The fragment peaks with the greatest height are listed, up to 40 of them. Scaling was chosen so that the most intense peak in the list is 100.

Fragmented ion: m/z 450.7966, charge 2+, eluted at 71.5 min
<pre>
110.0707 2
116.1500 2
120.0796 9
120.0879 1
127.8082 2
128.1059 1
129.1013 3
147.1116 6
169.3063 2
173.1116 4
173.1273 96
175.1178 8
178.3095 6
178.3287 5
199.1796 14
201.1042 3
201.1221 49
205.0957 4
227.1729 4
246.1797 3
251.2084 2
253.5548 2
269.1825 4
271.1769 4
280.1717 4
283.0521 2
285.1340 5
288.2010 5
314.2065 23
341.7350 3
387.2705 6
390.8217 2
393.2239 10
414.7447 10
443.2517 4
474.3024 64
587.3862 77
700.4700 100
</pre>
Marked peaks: 173.1273 is a2; 175.1178 is y1; 199.1796 is int. LL-CO; 201.1221 is b2; 227.1729 is int. LL; 271.1769 is y2-NH3; 288.2010 is y2; 314.2065 is b3; 341.7350 is y6-H2O++; 387.2705 is y3; 474.3024 is y4; 587.3862 is y5; 700.4700 is y6
Top candidate: SLLLSVIR 99%
Chemical formula: C41H77N11O11
Matched intensity: 82%
Bond coverage: 6 of 7
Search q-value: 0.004
Termini: one end was not made by the enzyme
Residues whose order the peaks leave open: S1-L2

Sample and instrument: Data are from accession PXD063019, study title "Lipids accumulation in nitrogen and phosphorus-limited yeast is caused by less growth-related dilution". Species in the dataset: Yarrowia lipolytica and Rhodotorula toruloides. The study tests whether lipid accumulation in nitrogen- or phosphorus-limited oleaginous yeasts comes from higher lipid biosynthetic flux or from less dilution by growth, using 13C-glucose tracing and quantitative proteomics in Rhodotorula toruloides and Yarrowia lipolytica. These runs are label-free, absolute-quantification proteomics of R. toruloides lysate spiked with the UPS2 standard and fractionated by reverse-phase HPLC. Digest: trypsin. The fragmentation method was HCD.